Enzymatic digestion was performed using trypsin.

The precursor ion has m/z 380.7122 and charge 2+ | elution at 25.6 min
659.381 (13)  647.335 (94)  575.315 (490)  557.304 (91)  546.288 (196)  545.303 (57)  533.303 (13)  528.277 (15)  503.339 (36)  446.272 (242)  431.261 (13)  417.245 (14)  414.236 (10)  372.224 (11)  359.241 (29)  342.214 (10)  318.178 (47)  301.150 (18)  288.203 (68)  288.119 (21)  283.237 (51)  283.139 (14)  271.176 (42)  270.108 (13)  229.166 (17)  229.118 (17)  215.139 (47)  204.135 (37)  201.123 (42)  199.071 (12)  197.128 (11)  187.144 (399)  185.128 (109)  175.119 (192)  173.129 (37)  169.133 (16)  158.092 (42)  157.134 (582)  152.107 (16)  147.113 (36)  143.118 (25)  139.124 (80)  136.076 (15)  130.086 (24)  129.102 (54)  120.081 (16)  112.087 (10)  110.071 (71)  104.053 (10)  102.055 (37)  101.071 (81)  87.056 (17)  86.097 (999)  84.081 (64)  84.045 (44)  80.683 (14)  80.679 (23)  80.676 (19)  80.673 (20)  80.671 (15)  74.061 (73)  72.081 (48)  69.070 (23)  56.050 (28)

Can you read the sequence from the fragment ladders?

In neutral form, the 2+ precursor at m/z 380.7122 has a mass of 759.410 Da.

y-ion ladder, read starting at the C-terminus, from H2O plus a proton (19.018):
y1 147.113: +128.095 = K
y2 204.135: +57.022 = G
y3 318.178: +114.043 = N
y4 431.261: +113.083 = L/I
y5 546.288: +115.027 = D
y6 659.381: +113.093 = L/I
From the last y ion to the whole peptide (MH+): 101.04 = T

Peptide match TIDLNGK; calc. mass 759.413 Da. Note that the steps do not separate L from I.

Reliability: confident
What each peak is: 147.113 [y1+]; 204.135 [y2+]; 318.178 [y3+]; 431.261 [y4+]; 546.288 [y5+]; 659.381 [y6+]; 215.139 [b2+]; 129.102 [y1-H2O+]; 130.086 [y1-NH3+]; 301.150 [y3-NH3+]; 414.236 [y4-NH3+]; 528.277 [y5-H2O+]; 197.128 [b2-H2O+]; 74.061 [a1+]; 187.144 [a2+]; 201.123 [internal ID-CO]; 229.118 [internal ID]; 84.081 [immonium K-NH3]; 86.097 [immonium L/I]; 87.056 [immonium N]